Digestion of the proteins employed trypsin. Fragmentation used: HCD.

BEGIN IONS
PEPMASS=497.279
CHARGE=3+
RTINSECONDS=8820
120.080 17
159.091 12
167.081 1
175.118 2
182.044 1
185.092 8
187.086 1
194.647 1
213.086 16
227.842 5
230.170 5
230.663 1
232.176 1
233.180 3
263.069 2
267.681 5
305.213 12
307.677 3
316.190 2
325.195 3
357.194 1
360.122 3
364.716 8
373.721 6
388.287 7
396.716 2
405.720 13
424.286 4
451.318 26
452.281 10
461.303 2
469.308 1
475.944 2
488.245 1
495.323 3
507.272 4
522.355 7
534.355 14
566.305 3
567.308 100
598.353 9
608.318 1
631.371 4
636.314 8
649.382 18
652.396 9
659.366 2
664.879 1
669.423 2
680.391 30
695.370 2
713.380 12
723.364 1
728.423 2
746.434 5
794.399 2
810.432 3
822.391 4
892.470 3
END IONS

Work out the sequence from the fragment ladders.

Taking the precursor at m/z 497.279 with its charge of 3+, we get a neutral mass of 1488.815 Da.

y ladder (C-terminus first), start = water + proton (19.018):
y1 451.318: +432.300 = K(+304.21)
y2 598.353: +147.035 = M(+15.99)
y3 713.380: +115.027 = D
y4 810.432: +97.052 = P
From the last y ion to the whole peptide (MH+): 679.39 = an unresolved gap

b ions in order from the N-terminus, measured from a proton (1.007):
b1 452.281: +451.274 = F with the terminal +304.21
b2 567.308: +115.027 = D
b3 680.391: +113.083 = L/I
b5 892.470: +212.079 = a gap that fits D + P (order open)
The whole peptide (MH+ - H2O) lies 579.34 above the last b ion, matching a gap that fits K(+304.21) + M(+15.99) (order open)

The match is (+304.21)-FDLPDM(+15.99)K(+304.21) (calculated mass 1488.814 Da). The mass differences alone cannot distinguish L from I.

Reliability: high, 99%
Identified fragments: immonium F 120.080; internal PD-CO 185.092; internal PD 213.086; internal DM(+15.99) 263.069; tag ion 305.213; y3-CH4SO^2 325.195; y3^2 357.194; internal PDM(+15.99) 360.122; y4-CH4SO^2 373.721; y4-H2O^2 396.716; y4^2 405.720; a1 424.286; y1 451.318; b1 452.281; prec-CH4SO^3 475.944; y2-CH4SO 534.355; b2 567.308; y2 598.353; y3-CH4SO 649.382; a3 652.396; b3 680.391; y3-H2O 695.370; y3 713.380; y4-CH4SO 746.434; y4 810.432; b5 892.470